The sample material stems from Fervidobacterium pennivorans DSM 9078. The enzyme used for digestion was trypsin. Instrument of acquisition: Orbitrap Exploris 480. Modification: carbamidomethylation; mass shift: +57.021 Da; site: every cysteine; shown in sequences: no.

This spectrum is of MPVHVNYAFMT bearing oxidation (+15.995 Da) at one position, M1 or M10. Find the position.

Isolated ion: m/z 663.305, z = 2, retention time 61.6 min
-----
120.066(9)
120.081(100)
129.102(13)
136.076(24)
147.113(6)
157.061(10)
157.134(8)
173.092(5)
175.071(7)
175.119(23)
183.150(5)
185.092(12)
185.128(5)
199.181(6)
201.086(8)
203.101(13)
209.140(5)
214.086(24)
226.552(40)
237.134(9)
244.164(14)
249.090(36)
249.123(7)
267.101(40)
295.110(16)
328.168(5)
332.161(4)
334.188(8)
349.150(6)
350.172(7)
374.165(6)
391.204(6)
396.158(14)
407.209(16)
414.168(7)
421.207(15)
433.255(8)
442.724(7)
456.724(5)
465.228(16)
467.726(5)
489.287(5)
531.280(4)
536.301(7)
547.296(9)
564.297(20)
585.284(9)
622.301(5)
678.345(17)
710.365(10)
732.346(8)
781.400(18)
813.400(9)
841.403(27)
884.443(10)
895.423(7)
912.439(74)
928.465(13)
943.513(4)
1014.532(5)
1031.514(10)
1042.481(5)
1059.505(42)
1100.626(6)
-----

The site that agrees with y2 at 267.101, b8 at 912.439 and b9 at 1059.505 is M10 and not M1. The site is M10, and the peptide is written MPVHVNYAFM(ox)T.

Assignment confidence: very strong
Fragment annotation: 120.066 -> y1; 120.081 -> immonium F; 136.076 -> immonium Y; 203.101 -> y2-CH4SO; 209.140 -> int(VH-CO); 237.134 -> int(VH); 249.090 -> y2-H2O; 267.101 -> y2; 295.110 -> int(FM(ox)); 328.168 -> b3; 334.188 -> int(PVH); 349.150 -> int(NYA); 350.172 -> y3-CH4SO; 396.158 -> y3-H2O; 414.168 -> y3; 421.207 -> b7++; 433.255 -> int(PVHV); 456.724 -> b8++; 465.228 -> b4; 536.301 -> a5; 547.296 -> int(PVHVN); 564.297 -> b5; 678.345 -> b6; 710.365 -> int(PVHVNY); 841.403 -> b7; 884.443 -> a8; 912.439 -> b8; 1031.514 -> a9; 1042.481 -> b9-NH3; 1059.505 -> b9